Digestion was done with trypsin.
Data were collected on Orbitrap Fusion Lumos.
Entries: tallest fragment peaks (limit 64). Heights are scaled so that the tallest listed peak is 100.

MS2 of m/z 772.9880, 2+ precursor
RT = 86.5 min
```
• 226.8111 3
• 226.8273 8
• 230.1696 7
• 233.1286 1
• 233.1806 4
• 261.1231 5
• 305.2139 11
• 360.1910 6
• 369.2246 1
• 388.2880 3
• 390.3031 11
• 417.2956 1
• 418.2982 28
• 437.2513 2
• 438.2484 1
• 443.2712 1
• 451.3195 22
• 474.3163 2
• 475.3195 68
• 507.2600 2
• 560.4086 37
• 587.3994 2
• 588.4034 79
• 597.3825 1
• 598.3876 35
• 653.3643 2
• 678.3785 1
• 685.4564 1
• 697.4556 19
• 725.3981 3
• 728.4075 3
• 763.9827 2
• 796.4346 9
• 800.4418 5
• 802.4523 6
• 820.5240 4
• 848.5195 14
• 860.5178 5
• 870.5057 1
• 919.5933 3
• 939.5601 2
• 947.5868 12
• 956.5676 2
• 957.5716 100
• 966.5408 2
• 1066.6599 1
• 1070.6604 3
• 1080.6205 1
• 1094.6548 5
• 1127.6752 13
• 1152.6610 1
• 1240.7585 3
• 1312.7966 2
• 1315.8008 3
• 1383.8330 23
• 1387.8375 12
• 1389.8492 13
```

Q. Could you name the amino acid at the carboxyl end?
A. The residue is lysine (K).

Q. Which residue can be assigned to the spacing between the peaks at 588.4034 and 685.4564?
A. Measured gap 97.0530 versus residue mass 97.0528: a match to proline (P).

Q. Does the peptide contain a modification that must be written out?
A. Yes. What should be reported: a TMTpro tag on the N-terminus and a TMTpro tag on K8.

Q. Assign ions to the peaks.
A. y5 at 957.5716 | b3 at 588.4034 | b2 at 475.3195 | a3 at 560.4086 | y2 at 598.3876 | b1 at 418.2982 | y1 at 451.3195 | y3 at 697.4556 | b5 at 848.5195 | y7 at 1127.6752 | b6 at 947.5868 | a1 at 390.3031 | tag ion at 305.2139 | int PYV at 360.1910 | y4 at 860.5178 | int PY at 261.1231 | b7 at 1094.6548 | a5 at 820.5240 | a6 at 919.5933 | y6 at 1070.6604 | int PYVF at 507.2600 | parent-H2O 2+ at 763.9827 | int PY-CO at 233.1286 | b4 at 685.4564 | a7 at 1066.6599

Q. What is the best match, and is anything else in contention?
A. [TMTpro]-LGIPYVFK[TMTpro]
Probability: 99%

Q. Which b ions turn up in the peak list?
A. b1, b2, b3, b4, b5, b6 and b7.